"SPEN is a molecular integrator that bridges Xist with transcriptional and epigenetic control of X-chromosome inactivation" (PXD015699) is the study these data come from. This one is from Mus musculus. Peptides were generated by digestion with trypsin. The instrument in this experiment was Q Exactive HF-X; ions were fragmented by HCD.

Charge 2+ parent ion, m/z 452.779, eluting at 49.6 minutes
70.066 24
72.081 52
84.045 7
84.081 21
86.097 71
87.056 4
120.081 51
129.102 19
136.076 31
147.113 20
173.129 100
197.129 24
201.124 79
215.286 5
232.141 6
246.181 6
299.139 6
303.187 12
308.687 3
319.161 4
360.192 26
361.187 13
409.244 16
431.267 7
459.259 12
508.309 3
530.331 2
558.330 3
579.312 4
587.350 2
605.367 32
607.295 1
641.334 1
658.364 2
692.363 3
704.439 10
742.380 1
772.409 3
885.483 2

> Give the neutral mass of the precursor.
The expression (m/z − 1.00728) × 2 evaluates to 903.543 Da.

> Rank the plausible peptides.
SLVPVYVK [0.99]

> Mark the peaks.
y1 147.113, y2 246.181, y3 409.244, y4 508.309, y5 605.367, y5++ 303.187, y6 704.439, b2 201.124, y1-H2O 129.102, a2 173.129, VP internal 197.129, PVY internal 360.192, VPVY internal 459.259, imm P 70.066, imm V 72.081, imm K-NH3 84.081, imm L/I 86.097, imm Y 136.076

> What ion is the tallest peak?
m/z 173.129 is due to a2, that is, the first 2 residues (SL), charge 1+, minus CO.

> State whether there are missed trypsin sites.
None present.